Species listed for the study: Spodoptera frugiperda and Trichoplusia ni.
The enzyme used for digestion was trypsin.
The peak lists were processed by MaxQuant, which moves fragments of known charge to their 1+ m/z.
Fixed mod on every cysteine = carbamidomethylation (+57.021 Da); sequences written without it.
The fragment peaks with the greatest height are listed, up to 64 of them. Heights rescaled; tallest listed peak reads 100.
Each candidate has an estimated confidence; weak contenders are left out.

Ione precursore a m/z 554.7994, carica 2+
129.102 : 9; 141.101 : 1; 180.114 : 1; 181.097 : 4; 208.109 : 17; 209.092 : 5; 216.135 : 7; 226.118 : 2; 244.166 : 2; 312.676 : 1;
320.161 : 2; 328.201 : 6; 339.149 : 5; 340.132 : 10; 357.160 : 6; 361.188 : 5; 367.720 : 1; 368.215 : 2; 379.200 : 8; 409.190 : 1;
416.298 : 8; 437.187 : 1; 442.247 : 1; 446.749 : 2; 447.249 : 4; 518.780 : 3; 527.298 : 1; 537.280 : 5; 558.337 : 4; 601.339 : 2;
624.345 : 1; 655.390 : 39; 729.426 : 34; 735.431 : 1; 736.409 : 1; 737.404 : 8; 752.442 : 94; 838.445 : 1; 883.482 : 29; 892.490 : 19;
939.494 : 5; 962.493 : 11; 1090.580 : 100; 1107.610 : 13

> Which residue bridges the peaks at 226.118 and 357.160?
The separation is 131.042, consistent with methionine (M) at residue mass 131.040.

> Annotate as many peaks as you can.
m/z 244.17: y2
m/z 558.34: y5
m/z 655.39: y6
m/z 328.20: y6^2+
m/z 752.44: y7
m/z 883.48: y8
m/z 442.25: y8^2+
m/z 226.12: b2
m/z 357.16: b3
m/z 962.49: b9
m/z 129.10: y1-H2O
m/z 367.72: y7-H2O^2+
m/z 368.22: y7-NH3^2+
m/z 208.11: b2-H2O
m/z 209.09: b2-NH3
m/z 339.15: b3-H2O
m/z 340.13: b3-NH3
m/z 437.19: b4-NH3

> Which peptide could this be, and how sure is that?
QPMPPGTRPK
P(correct): 99%